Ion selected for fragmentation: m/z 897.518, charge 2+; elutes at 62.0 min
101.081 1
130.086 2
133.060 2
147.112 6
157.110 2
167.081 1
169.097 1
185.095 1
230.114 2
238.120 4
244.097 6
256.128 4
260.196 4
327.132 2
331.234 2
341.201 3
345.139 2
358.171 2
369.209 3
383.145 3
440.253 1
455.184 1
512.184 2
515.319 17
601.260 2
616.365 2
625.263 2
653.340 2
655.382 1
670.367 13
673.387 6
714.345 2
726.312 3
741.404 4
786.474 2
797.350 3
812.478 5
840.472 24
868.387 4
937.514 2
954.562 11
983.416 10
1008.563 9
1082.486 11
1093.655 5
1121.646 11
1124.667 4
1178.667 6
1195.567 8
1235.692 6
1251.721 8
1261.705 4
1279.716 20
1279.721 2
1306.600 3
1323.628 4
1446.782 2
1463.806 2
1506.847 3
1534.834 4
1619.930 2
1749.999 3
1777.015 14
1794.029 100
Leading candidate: RWVLDAVPAIGTPSALK, confident, 99%
Chemical formula: C83H136N22O22; Share of listed intensity explained: 71%; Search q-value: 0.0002
Peak annotations:
y1-NH3	130.086
y1	147.112
int(GTP-H2O)	238.120
int(GTP)	256.128
y2	260.196
y3	331.234
int(PAIGT)	440.253
y5	515.319
y6	616.365
b5-NH3	653.340
y7-H2O	655.382
b5	670.367
y7	673.387
b6	741.404
y8	786.474
a7	812.478
b7	840.472
y10	954.562
b9	1008.563
a10	1093.655
b10	1121.646
y12	1124.667
b11	1178.667
a12	1251.721
b12-H2O	1261.705
b12	1279.716
b14-NH3	1446.782
b14	1463.806
a15	1506.847
b15	1534.834
p	1794.029

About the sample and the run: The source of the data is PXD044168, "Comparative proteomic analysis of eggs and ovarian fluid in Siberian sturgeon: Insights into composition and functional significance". Organism(s): Acipenser baerii. The enzyme used for digestion was trypsin. For these measurements the instrument was Orbitrap Exploris 480.